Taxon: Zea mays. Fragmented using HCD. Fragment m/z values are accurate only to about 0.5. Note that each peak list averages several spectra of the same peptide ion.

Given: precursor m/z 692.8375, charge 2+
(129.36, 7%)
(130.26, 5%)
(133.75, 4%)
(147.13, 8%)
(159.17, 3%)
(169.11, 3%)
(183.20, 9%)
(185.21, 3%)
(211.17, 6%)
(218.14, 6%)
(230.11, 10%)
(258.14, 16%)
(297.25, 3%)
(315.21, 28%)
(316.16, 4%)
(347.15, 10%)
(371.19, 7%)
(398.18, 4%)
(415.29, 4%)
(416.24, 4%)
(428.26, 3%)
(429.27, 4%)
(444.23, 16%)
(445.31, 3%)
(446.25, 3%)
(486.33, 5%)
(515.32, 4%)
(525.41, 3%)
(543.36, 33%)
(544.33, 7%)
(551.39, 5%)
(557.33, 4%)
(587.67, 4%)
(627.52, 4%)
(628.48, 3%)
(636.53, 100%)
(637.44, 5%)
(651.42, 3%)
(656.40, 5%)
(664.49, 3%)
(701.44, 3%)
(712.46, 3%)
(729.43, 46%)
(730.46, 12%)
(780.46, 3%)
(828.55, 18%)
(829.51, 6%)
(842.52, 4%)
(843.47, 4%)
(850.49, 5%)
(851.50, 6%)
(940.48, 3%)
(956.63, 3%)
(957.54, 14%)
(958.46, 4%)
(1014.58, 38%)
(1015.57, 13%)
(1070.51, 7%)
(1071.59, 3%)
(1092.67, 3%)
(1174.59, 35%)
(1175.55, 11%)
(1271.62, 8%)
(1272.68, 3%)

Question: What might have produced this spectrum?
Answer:
1) IPC[Carbamidomethyl]GEVWGGNPAK (prob. 99%)

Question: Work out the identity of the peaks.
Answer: 147.13: y1; 159.17: imm. W; 183.20: a2; 211.17: b2; 218.14: y2; 297.25: y3-H2O; 315.21: y3; 371.19: b3; 428.26: b4; 429.27: y4; 486.33: y5; 543.36: y6; 544.33: y6 iso1; 557.33: b5; 636.53: y12 2+; 656.40: b6; 712.46: y7-NH3; 729.43: y7; 730.46: y7 iso1; 828.55: y8; 829.51: y8 iso1; 842.52: b7; 940.48: y9-NH3; 957.54: y9; 958.46: y9 iso1; 1014.58: y10; 1015.57: y10 iso1; 1070.51: b10; 1071.59: b10 iso1; 1174.59: y11; 1175.55: y11 iso1; 1271.62: y12; 1272.68: y12 iso1

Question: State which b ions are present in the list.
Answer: b2, b3, b4, b5, b6, b7 and b10.

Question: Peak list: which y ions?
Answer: y1, y2, y3, y4, y5, y6, y7, y8, y9, y10, y11 and y12.

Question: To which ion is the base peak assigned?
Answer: The signal at m/z 636.53 corresponds to y12 2+, namely the last 12 residues (PCGEVWGGNPAK), charge 2+.

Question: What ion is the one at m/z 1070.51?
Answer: The annotation at m/z 1070.51 is b10, which stands for the first 10 residues (IPCGEVWGGN), charge 1+.